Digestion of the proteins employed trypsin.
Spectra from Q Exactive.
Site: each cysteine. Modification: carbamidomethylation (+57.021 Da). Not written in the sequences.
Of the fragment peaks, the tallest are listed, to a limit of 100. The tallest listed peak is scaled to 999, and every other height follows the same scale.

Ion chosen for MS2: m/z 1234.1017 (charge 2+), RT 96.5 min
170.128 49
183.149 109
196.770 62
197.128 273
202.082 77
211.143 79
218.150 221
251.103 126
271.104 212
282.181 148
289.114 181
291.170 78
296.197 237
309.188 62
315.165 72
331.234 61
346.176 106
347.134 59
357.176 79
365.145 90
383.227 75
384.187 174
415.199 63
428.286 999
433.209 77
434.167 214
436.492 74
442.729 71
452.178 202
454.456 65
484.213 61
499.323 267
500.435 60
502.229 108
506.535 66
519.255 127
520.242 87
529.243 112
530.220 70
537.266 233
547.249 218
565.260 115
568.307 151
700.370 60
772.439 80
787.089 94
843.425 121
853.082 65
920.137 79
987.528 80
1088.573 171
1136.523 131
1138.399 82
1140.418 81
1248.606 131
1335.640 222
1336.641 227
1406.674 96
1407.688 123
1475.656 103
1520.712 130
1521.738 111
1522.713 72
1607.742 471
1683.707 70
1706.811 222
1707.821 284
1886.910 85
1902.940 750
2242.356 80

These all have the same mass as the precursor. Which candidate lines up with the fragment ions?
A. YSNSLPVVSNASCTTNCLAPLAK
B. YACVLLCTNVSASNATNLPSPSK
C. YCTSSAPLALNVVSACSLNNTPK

It is A, YSNSLPVVSNASCTTNCLAPLAK.

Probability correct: 0.99
Ions assigned:
| m/z | ion |
|---|---|
| 183.149 | int LP-CO |
| 197.128 | int PV |
| 202.082 | int SN |
| 211.143 | int LP |
| 218.150 | y2 |
| 251.103 | b2 |
| 271.104 | int SNS-H2O |
| 282.181 | int LAP |
| 289.114 | int SNS |
| 296.197 | int PVV |
| 315.165 | int NSL |
| 331.234 | y3 |
| 347.134 | b3-H2O |
| 365.145 | b3 |
| 383.227 | int PVVS |
| 428.286 | y4 |
| 434.167 | b4-H2O |
| 452.178 | b4 |
| 499.323 | y5 |
| 537.266 | a5 |
| 547.249 | b5-H2O |
| 565.260 | b5 |
| 568.307 | int PVVSNA |
| 772.439 | y7 |
| 843.425 | b8-NH3 |
| 987.528 | y9 |
| 1088.573 | y10 |
| 1248.606 | y11 |
| 1335.640 | y12 |
| 1336.641 | y12 M+1 |
| 1406.674 | y13 |
| 1407.688 | y13 M+1 |
| 1520.712 | y14 |
| 1607.742 | y15 |
| 1706.811 | y16 |
| 1707.821 | y16 M+1 |
| 1902.940 | y18 |